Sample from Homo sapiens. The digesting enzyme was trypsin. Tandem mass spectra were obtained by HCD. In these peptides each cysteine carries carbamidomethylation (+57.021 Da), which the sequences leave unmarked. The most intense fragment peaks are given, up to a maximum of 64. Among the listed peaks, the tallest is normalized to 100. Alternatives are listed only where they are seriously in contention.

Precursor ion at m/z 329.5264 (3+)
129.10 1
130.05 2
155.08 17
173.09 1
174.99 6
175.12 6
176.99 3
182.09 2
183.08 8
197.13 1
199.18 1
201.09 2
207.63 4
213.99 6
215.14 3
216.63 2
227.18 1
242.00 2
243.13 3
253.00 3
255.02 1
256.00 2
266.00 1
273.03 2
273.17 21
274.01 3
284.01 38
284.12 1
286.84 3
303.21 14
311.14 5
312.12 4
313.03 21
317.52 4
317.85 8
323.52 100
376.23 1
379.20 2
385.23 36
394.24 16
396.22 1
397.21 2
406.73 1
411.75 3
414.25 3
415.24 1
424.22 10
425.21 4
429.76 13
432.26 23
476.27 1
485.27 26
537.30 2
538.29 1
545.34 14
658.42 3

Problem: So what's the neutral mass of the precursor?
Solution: 985.557 Da, which is the difference m/z − 1.00728 multiplied by 3.

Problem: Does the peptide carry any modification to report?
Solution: No, nothing to report.

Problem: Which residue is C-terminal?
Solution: R (arginine).

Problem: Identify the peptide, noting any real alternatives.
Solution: QAELLEKR
ID confidence: secure, 99%

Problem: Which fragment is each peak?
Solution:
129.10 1 none
130.05 2 none
155.08 17 none
173.09 1 int AE-CO
174.99 6 none
175.12 6 y1
176.99 3 none
182.09 2 b2-H2O
183.08 8 b2-NH3
197.13 1 none
199.18 1 int LL-CO
201.09 2 int AE
207.63 4 y3-H2O^2+
213.99 6 none
215.14 3 int EL-CO
216.63 2 y3^2+
227.18 1 int LL
242.00 2 none
243.13 3 int EL
253.00 3 none
255.02 1 none
256.00 2 none
266.00 1 none
273.03 2 none
273.17 21 y4^2+
274.01 3 none
284.01 38 none
284.12 1 none
286.84 3 y7^3+
303.21 14 y2
311.14 5 b3-H2O
312.12 4 b3-NH3
313.03 21 none
317.52 4 none
317.85 8 none
323.52 100 precursor-H2O^3+
376.23 1 none
379.20 2 none
385.23 36 y6-H2O^2+
394.24 16 y6^2+
396.22 1 none
397.21 2 none
406.73 1 b7^2+
411.75 3 none
414.25 3 y3-H2O
415.24 1 none
424.22 10 b4-H2O
425.21 4 none
429.76 13 y7^2+
432.26 23 y3
476.27 1 none
485.27 26 none
537.30 2 b5-H2O
538.29 1 b5-NH3
545.34 14 y4
658.42 3 y5